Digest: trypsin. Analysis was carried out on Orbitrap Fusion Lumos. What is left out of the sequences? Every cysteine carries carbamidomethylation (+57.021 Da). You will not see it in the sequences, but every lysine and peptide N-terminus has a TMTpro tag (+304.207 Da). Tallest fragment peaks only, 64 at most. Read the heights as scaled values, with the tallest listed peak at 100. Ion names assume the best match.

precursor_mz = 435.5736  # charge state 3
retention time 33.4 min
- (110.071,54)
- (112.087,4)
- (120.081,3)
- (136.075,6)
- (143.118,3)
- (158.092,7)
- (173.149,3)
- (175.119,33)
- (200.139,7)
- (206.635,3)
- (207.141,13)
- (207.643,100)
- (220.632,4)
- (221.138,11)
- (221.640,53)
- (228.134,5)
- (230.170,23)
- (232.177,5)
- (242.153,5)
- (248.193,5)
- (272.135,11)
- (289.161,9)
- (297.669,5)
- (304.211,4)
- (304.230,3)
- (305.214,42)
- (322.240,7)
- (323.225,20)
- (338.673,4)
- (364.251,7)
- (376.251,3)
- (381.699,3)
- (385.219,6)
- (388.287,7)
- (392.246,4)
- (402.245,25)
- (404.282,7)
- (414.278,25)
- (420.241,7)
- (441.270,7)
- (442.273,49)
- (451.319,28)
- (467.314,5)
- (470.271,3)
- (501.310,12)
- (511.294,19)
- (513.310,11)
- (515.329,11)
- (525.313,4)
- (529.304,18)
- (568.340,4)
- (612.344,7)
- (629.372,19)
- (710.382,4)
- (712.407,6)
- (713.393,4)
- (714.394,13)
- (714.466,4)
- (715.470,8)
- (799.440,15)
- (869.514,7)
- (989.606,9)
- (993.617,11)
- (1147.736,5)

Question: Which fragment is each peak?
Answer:
175.12  y1 +R
289.16  y2 +N
402.25  y3 +L
515.33  y4 +I
629.37  y5 +N
442.27  b1 +H
221.64  b1 2+
529.30  b2 +S
338.67  b3 2+ +M[Oxidation]
158.09  y1-NH3
272.14  y2-NH3
385.22  y3-NH3
612.34  y5-NH3
712.41  y6-CH4SO
799.44  y7-CH4SO
511.29  b2-H2O
414.28  a1
501.31  a2
200.14  NI-CO internal
228.13  NI internal
110.07  imm. H
112.09  imm. R-NH3
305.21  whole tag

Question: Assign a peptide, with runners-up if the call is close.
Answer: HSM[Oxidation]NILNR
Estimated confidence: firm
Lower-ranked matches: none